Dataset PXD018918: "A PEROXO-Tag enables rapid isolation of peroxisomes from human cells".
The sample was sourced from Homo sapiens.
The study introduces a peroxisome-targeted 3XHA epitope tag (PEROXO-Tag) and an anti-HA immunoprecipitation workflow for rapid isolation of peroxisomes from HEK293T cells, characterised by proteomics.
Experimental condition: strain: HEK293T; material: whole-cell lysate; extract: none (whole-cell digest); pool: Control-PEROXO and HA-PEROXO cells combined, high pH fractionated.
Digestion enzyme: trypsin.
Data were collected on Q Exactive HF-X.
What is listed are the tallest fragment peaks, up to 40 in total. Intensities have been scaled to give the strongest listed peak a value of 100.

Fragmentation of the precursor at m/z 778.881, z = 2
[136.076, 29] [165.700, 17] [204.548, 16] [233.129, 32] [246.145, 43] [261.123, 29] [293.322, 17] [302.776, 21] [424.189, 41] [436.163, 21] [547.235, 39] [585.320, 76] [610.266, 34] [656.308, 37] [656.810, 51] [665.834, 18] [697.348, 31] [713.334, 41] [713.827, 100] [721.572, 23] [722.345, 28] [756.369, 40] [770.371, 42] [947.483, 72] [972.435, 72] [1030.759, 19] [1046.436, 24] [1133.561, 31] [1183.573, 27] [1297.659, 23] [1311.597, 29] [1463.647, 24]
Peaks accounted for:
y2 +NL 246.15
y5 +PIE 585.32
y8 +PHQ 947.48
y9 +W 1133.56
y11++ +PY 697.35
b2 +YP 261.12
b3 +Y 424.19
b4 +W 610.27
b7 +PHQ 972.44
b10 +PIE 1311.60
b10++ 656.31
b11++ +N 713.33
a2 233.13
precursor-NH3++ 770.37
Y immonium 136.08
b10++ isotope 656.81
Interpretation: YPYWPHQPIENL (99%)
Molecular formula: C76H101N17O19 | Monoisotopic mass: 1555.7460 Da | Source protein: ATP synthase peripheral stalk subunit d, mitochondrial (ATP5PD, O75947) | Precursor neutral mass: 1555.747 Da